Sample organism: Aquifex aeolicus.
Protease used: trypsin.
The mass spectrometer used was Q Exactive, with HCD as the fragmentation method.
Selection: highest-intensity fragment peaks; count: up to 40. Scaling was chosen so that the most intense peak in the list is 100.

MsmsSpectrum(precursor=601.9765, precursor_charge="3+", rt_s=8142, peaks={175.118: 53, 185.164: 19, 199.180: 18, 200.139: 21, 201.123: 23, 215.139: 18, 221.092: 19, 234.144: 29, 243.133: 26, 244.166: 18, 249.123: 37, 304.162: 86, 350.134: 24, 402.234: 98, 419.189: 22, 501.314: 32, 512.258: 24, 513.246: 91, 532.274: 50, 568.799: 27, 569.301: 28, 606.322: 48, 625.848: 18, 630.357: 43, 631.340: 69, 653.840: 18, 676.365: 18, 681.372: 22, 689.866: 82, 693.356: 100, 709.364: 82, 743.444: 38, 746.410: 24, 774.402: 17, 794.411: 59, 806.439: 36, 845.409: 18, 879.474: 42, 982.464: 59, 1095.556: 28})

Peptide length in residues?
Its length is 15 residues.

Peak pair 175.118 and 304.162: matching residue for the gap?
The observed gap, 129.044, agrees with the residue mass of glutamate (E), 129.043.

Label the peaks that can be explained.
175.118 = y1 | 304.162 = y2 | 419.189 = y3 | 532.274 = y4 | 631.340 = y5 | 794.411 = y6 | 982.464 = y8 | 1095.556 = y9 | 513.246 = b4 | 709.364 = b6 | 879.474 = b8 | 693.356 = b12 2+ | 681.372 = a6

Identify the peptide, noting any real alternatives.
{"HFDIPVIGMYVIDER": "99%"}